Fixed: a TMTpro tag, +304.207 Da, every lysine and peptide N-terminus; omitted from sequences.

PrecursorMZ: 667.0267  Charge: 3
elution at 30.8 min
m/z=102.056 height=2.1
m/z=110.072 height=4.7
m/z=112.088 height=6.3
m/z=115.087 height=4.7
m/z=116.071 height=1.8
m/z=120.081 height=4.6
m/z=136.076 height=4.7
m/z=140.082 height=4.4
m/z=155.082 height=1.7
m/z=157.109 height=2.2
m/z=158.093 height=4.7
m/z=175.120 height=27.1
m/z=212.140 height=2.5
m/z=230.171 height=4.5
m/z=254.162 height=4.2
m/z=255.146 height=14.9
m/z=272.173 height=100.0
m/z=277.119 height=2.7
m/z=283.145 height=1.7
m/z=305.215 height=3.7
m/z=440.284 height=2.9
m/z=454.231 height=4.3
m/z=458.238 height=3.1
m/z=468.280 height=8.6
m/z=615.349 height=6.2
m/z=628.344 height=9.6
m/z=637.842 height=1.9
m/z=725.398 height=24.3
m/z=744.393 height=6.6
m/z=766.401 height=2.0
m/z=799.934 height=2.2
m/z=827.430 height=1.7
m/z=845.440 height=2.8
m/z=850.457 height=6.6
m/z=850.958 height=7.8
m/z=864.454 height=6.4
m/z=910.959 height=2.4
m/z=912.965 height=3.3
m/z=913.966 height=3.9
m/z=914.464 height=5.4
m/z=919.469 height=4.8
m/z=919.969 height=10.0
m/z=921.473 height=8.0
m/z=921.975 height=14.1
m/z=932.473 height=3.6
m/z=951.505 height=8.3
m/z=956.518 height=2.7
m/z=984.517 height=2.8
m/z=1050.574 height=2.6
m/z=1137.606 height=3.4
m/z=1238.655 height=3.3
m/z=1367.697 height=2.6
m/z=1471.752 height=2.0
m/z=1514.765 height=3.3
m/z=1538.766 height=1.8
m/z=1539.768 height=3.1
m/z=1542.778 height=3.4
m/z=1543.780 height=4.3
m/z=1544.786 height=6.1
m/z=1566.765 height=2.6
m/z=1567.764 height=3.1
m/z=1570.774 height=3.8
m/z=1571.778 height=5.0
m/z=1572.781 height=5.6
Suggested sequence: YFETSVSRPGLGEPR - 99%
Error: +4.4 ppm | Share of listed intensity explained: 69% | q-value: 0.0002
Labelled peaks:
immonium E 102.056
immonium R-NH3 112.088
immonium F 120.081
immonium Y 136.076
int(PG) 155.082
y(1)-H2O+ 157.109
y(1)-NH3+ 158.093
y(1)+ 175.120
y(2)-H2O+ 254.162
y(2)-NH3+ 255.146
y(2)+ 272.173
int(FE) 277.119
tag ion 305.215
a(1)+ 440.284
int(PGLGE) 454.231
y(4)+ 458.238
b(1)+ 468.280
b(2)+ 615.349
y(6)+ 628.344
b(8)++ 637.842
y(7)+ 725.398
b(3)+ 744.393
y(14)++ 766.401
b(12)++ 799.934
b(4)-H2O+ 827.430
b(4)+ 845.440
b(13)++ 864.454
b(5)-H2O+ 914.464
b(5)+ 932.473
y(9)-NH3+ 951.505
y(10)-NH3+ 1050.574
y(11)-NH3+ 1137.606
y(12)-NH3+ 1238.655
y(13)-NH3+ 1367.697
y(14)-NH3+ 1514.765

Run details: Origin (species): Mus musculus. Liver fractions run on short gels, in-gel trypsin digestion, TMT 18-plex labelling, pooled, basic pH reverse-phase offline fractionation, nano C18 acidic LC-MS/MS (90 min) in data-dependent HCD mode. Conditions of this sample: run type: fraction series; material: liver; fraction: 40. Digestion: trypsin. The instrument was Orbitrap Exploris 480, and the fragmentation method was HCD.